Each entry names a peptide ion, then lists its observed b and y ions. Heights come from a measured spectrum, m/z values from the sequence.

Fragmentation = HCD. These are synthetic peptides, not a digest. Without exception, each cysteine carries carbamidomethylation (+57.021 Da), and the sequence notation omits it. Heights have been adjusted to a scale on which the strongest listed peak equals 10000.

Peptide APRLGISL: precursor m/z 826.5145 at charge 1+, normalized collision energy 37
[
325.20 | 10000 (b3)
169.10 | 5654 (b2)
695.42 | 4705 (b7)
219.13 | 2856 (y2)
608.39 | 2472 (b6)
658.42 | 2286 (y6)
438.28 | 2216 (b4)
]

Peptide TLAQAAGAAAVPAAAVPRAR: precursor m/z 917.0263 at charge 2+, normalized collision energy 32
[
908.54 | 10000 (y9)
1277.74 | 4580 (y14)
215.14 | 3369 (b2)
809.96 | 2385 (y18²⁺)
1149.69 | 2264 (y12)
1007.61 | 2230 (y10)
499.31 | 2202 (y4)
755.40 | 2053 (b9)
175.12 | 2001 (y1)
1348.78 | 1937 (y15)
774.44 | 1832 (y17²⁺)
286.18 | 1763 (b3)
556.31 | 1572 (b6)
]

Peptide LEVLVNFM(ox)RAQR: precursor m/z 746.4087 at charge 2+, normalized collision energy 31
[
175.12 | 10000 (y1)
243.13 | 6836 (b2)
342.20 | 5908 (b3)
625.35 | 4937 (y10²⁺)
455.29 | 2878 (b4)
374.21 | 1505 (y3)
1317.70 | 1301 (b11)
554.35 | 1274 (b5)
659.35 | 927 (b11²⁺)
689.87 | 912 (y11²⁺)
]

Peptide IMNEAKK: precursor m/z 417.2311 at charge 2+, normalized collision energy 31
[
589.33 | 10000 (y5)
720.37 | 9116 (y6)
147.11 | 1761 (y1)
245.13 | 1236 (b2)
346.24 | 1066 (y3)
360.69 | 854 (y6²⁺)
275.21 | 562 (y2)
475.29 | 494 (y4)
]